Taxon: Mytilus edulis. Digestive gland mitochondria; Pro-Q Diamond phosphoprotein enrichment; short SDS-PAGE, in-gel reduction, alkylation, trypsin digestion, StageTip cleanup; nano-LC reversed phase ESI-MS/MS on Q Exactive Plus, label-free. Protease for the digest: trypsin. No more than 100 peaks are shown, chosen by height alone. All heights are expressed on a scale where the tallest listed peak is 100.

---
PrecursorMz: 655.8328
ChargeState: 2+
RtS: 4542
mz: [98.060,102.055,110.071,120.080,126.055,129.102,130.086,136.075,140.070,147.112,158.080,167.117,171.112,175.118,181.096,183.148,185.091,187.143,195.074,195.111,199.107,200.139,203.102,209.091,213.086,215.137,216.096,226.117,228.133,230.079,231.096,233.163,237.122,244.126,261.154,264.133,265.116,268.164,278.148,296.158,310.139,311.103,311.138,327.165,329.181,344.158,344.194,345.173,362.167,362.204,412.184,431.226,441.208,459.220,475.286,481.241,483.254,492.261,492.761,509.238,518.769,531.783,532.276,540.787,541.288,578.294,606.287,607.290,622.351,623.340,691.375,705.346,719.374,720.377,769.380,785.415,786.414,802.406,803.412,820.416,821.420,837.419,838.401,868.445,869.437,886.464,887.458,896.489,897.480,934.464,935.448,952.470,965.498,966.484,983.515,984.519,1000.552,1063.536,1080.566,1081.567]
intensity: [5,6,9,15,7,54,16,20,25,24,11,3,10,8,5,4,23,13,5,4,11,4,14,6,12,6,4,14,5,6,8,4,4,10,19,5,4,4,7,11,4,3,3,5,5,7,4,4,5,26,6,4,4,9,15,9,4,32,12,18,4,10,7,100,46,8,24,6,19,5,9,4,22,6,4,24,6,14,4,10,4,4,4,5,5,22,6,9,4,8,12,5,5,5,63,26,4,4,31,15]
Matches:
- ETPPTYFITNK	high, 99%
Mods: none | Theoretical neutral mass: 1309.6554 Da | Error: -3.3 ppm | Source protein: V-type proton ATPase subunit a (MEDL_43983, A0A8S3TBN6) | Position in protein: 351-361 | Neutral mass: 1309.651 Da | Order not fixed by the main ion series: E1-T2
Interpreted peaks: 540.79 = y9^2+ | 983.52 = y8 | 129.10 = y1-18 | 541.29 = y9^2+ isotope | 492.26 = y8^2+ | 1080.57 = y9 | 984.52 = y8 isotope | 362.20 = y3 | 785.42 = y6 | 606.29 = PPTYF internal | 147.11 = y1 | 886.46 = y7 | 719.37 = PPTYFI internal | 136.08 = Imm-Y | 261.15 = y2 | 622.35 = y5 | 509.24 = PTYF internal | 130.09 = y1-17 | 475.29 = y4 | 1081.57 = y9 isotope | 120.08 = Imm-F | 203.10 = a2 | 187.14 = IT-28 internal | 213.09 = b2-18 | 492.76 = y8^2+ isotope | 199.11 = TP internal | 296.16 = TPP internal | 171.11 = TP-28 internal | 531.78 = y9-18^2+ | 244.13 = y2-17 | 459.22 = PPTY internal | 231.10 = b2 | 532.28 = y9-17^2+ | 278.15 = TPP-18 internal | 344.16 = PTY-18 internal | 215.14 = IT internal | 720.38 = PPTYFI internal isotope | 412.18 = TYF internal | 786.41 = y6 isotope | 607.29 = PPTYF internal isotope | 102.06 = a1 | 868.45 = y7-18 | 181.10 = TP-18 internal | 965.50 = y8-18 | 869.44 = y7-17 | 329.18 = ITN internal | 362.17 = PTY internal | 966.48 = y8-17 | 216.10 = TN internal | 237.12 = TY-28 internal | 483.25 = y8-18^2+ | 265.12 = TY internal | 195.11 = PP internal | 310.14 = b3-18 | 344.19 = y3-18 | 1063.54 = y9-17 | 345.17 = y3-17 | 311.14 = YF internal | 167.12 = PP-28 internal